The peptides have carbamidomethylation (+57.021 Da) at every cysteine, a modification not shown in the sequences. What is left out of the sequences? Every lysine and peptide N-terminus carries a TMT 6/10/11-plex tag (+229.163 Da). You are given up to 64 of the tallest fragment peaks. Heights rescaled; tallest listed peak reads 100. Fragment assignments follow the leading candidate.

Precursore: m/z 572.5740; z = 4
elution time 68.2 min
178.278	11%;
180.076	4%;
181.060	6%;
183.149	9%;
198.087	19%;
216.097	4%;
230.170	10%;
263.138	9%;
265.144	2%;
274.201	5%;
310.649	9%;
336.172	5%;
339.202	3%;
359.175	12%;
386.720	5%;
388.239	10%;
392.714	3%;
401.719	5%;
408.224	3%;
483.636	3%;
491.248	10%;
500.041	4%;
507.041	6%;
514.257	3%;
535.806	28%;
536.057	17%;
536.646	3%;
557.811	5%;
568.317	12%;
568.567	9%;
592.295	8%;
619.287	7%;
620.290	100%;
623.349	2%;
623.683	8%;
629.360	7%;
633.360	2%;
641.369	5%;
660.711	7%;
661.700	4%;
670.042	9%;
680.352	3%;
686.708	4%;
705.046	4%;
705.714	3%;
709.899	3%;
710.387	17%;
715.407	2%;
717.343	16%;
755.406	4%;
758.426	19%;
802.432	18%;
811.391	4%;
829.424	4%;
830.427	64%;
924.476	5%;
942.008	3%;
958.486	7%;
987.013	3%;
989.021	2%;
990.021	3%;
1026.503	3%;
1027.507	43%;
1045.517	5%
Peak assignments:
263.138	y2 +PF
680.352	y5 +FNR
811.391	y6 +M
924.476	y7 +I
641.369	y8++ +K
709.899	y9++ +H
758.426	y10++ +P
388.239	b2 +SA
386.720	b5++ +PMR
536.646	b10+++
623.683	b12+++ +FN
942.008	y13-NH3++
755.406	b5-NH3
568.317	precursor-NH3++++
230.170	cleaved tag
568.567	precursor-NH3++++ iso1
Best candidate: SAPMRPHKIMFNRPF, highly likely
PTMs: only the fixed ones; Elemental formula: C99[13C]8H169N27[15N]2O22S2; Precursor mass error: +0.9 ppm; Bond coverage: 9 of 14; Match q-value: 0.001; Specificity: one end was not made by the enzyme

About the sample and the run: Organisms in this study: Canis lupus familiaris and Angiostrongylus vasorum. Digestion was done with trypsin. The fragmentation method was HCD, and the measurements were made on Orbitrap Fusion Lumos.